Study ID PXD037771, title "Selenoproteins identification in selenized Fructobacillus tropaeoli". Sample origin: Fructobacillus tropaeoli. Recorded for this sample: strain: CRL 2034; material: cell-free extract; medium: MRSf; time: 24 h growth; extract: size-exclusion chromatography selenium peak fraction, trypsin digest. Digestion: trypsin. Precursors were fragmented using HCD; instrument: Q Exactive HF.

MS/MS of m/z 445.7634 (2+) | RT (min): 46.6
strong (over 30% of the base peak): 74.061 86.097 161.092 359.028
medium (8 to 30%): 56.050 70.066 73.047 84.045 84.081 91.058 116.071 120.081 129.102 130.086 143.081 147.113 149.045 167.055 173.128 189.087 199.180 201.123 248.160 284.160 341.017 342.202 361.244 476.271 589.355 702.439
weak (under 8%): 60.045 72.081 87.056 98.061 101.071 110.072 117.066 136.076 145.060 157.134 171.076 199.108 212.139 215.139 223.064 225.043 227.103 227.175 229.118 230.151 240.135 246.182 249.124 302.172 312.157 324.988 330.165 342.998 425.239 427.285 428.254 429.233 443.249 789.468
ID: TSLIDLTK (prob. 80%); else TSILDITK (prob. 20%)
The I/L forms fit the peaks equally well.
Neutral mass: 889.512 Da
Matched peaks for the leading candidate: 86.097 is imm(L/I), 74.061 is a1, 161.092 is a2, 189.087 is b2, 589.355 is y5, 173.128 is internal SL-CO, 248.160 is y2, 476.271 is y4, 147.113 is y1, 342.202 is internal LID, 129.102 is y1-H2O, 361.244 is y3, 702.439 is y6, 84.081 is imm(K-NH3), 284.160 is b3-H2O, 130.086 is y1-NH3, 199.180 is internal LI-CO, 201.123 is internal SL, 229.118 is internal ID, 171.076 is b2-H2O, 227.175 is internal LI, 230.151 is y2-H2O, 330.165 is internal DLT, 215.139 is internal LT, 429.233 is internal SLID, 789.468 is y7, 443.249 is internal IDLT, 60.045 is imm(S), 312.157 is internal DLT-H2O, 302.172 is b3